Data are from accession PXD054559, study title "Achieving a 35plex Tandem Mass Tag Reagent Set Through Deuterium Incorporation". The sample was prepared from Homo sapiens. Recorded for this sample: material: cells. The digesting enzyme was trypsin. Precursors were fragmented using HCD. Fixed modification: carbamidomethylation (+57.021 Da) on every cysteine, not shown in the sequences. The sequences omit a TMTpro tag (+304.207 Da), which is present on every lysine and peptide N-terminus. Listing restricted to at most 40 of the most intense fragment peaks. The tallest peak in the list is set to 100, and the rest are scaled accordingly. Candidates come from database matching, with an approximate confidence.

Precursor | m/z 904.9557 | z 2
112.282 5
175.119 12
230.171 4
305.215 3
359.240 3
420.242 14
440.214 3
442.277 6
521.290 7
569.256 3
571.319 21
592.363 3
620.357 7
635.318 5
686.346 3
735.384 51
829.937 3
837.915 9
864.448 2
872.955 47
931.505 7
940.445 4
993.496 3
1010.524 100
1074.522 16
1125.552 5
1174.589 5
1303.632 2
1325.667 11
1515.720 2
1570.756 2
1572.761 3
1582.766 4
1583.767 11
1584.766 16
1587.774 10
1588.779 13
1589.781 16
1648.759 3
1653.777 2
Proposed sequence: DTVDPVQDEM[Oxidation]LAR
ID confidence: 0.99
PTMs: oxidation on M10
Error: +1.2 ppm
Intensity explained: 75%
Bond coverage: 9 of 12
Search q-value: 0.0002
Stretches of unproven order: P5-V6, Q7-D8, L11-A12
Ions assigned: y1 175.119, y3 359.240, y5 635.318, y9 1074.522, b1 420.242, b2 521.290, b3 620.357, b4 735.384, b6 931.505, b8 1174.589, b9 1303.632, y4-CH4SO 442.277, y5-CH4SO 571.319, y6-CH4SO 686.346, y9-CH4SO 1010.524, y10-CH4SO 1125.552, y12-CH4SO 1325.667, a3 592.363, precursor-CH4SO++ 872.955, internal-DPVQ 440.214, internal-PVQDE 569.256, cleaved tag 305.215